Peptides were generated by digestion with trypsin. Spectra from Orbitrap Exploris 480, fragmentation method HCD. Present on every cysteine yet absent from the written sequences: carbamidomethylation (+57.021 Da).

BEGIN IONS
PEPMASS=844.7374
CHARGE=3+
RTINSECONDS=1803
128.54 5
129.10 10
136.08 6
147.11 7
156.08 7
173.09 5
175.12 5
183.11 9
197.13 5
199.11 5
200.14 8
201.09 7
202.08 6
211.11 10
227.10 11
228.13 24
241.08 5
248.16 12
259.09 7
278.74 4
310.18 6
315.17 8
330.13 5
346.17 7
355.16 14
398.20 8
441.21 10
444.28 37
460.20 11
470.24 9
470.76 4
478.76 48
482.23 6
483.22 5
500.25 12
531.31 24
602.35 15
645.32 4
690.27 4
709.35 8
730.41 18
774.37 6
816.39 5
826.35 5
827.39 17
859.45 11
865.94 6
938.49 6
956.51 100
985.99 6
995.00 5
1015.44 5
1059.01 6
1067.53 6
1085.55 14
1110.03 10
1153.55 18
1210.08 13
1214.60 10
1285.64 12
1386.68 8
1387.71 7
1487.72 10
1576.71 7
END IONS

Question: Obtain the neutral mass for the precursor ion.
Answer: The calculation (m/z − 1.00728) × 3 returns 2531.190 Da.

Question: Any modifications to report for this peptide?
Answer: No, none to report.

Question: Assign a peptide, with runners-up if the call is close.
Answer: INSTEEENKTTAEEPEQASPVTK
Estimated probability: 0.99

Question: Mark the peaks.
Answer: y_1-H2O (129.10), y_1 (147.11), internal TA (173.09), internal EP-CO (199.11), a_2 (200.14), internal AE (201.09), internal NS (202.08), b_2-NH3 (211.11), internal EP (227.10), b_2 (228.13), internal EE-H2O (241.08), y_2 (248.16), internal EE (259.09), b_3 (315.17), internal AEE (330.13), internal PEQ (355.16), b_4-H2O (398.20), y_4 (444.28), y_9-NH3^2 (470.24), y_9^2 (478.76), y_5 (531.31), y_6 (602.35), y_7 (730.41), y_8 (859.45), y_9-H2O (938.49), y_9 (956.51), y_19^2 (1059.01), y_10-H2O (1067.53), y_10 (1085.55), y_22^2 (1210.08), y_11 (1214.60), y_12 (1285.64), y_13 (1386.68), y_14 (1487.72), b_14 (1576.71)

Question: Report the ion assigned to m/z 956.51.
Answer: m/z 956.51 represents y_9, namely the last 9 residues (PEQASPVTK), charge 1+.